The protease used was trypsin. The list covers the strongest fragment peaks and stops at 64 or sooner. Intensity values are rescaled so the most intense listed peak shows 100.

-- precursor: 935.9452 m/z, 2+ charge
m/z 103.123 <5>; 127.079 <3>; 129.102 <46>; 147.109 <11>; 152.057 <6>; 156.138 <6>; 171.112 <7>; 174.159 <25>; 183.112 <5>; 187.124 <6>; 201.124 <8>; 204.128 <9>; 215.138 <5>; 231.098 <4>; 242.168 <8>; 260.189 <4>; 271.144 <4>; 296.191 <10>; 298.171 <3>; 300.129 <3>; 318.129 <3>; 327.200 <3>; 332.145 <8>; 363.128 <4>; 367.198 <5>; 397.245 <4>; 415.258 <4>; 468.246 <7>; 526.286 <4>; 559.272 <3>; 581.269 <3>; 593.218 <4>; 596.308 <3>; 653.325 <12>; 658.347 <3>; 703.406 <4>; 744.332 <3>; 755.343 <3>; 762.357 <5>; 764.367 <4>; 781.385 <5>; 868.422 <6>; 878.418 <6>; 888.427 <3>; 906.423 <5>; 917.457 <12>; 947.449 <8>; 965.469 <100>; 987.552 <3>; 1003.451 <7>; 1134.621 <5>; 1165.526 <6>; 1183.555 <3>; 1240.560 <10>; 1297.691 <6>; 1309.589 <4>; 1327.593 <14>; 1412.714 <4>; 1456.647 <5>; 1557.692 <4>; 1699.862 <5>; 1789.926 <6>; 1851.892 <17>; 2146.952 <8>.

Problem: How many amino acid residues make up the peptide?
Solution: Peptide length = 17 residues.

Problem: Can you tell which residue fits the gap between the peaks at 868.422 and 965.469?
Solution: They sit 97.047 apart, and that matches proline (P) (residue mass 97.053).

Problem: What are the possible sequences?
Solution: VTITESGW(+31.99)PSQGQTYGK
Confidence: 0.90
Alternative assignments: none close

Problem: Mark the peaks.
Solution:
y9 965.469
y1-H2O 129.102
y12 1327.593
y6 653.325
y11 1240.560
y9-H2O 947.449
b2 201.124
y4 468.246
y10-H2O 1165.526
y8 868.422
y7 781.385
b8 906.423
b2-H2O 183.112
y3 367.198
y13 1456.647
int(TI) 215.138
b5-H2O 526.286
int(SGW(+31.99)) 363.128
b4-H2O 397.245
int(TE) 231.098
y12-H2O 1309.589
y7-NH3 764.367
y14 1557.692
b4 415.258
y10 1183.555
y5 596.308
b8-H2O 888.427
int(TES) 318.129

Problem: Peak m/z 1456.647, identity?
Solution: The m/z 1456.647 peak is y13, meaning the last 13 residues (ESGWPSQGQTYGK), charge 1+.